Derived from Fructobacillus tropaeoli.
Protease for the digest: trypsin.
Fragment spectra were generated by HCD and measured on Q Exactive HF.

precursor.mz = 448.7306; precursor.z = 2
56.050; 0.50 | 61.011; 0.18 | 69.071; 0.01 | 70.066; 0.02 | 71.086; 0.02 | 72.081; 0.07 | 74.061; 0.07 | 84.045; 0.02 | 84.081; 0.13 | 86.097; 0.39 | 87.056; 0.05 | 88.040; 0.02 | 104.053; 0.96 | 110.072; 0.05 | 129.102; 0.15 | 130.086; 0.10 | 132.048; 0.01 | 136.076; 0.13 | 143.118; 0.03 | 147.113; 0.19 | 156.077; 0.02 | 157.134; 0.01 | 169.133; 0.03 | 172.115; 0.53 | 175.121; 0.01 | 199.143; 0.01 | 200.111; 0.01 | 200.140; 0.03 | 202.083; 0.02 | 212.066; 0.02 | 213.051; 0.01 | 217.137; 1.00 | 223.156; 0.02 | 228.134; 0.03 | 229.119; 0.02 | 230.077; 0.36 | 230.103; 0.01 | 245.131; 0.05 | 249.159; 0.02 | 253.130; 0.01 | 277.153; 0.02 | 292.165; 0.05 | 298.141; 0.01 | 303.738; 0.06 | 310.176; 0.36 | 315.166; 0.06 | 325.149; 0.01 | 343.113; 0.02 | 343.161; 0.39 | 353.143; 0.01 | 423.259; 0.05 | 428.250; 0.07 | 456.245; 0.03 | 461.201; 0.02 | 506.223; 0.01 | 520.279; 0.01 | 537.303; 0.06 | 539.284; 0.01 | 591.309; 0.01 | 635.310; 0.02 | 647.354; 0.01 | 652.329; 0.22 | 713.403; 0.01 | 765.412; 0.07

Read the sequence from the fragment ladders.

The precursor at m/z 448.7306 with charge 2+ has a neutral mass of 895.447 Da.

y ladder, read from the C-terminal end, beginning with water plus a proton (19.018):
y1 147.113: +128.095 = K
y2 310.176: +163.063 = Y
y3 423.259: +113.083 = L/I
y4 537.303: +114.044 = N
y5 652.329: +115.026 = D
y6 765.412: +113.083 = L/I
Delta (MH+ - last y): 131.04 = M

So the match is MIDNIYK, and its mass works out to 895.447 Da. The ladders do not distinguish L from I.

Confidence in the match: 0.99
Labelled peaks:
- 217.137: a2
- 104.053: Imm-M
- 86.097: Imm-L/I
- 343.161: internal IDN
- 230.077: internal DN
- 310.176: y2
- 652.329: y5
- 147.113: y1
- 129.102: y1-H2O
- 136.076: Imm-Y
- 84.081: Imm-K-NH3
- 130.086: y1-NH3
- 765.412: y6
- 537.303: y4
- 245.131: b2
- 292.165: y2-H2O
- 87.056: Imm-N
- 423.259: y3
- 456.245: internal IDNI
- 228.134: internal NI
- 200.140: internal NI-CO
- 229.119: internal ID
- 202.083: internal DN-CO
- 88.040: Imm-D
- 249.159: internal IY-CO
- 277.153: internal IY
- 520.279: y4-NH3
- 506.223: internal DNIY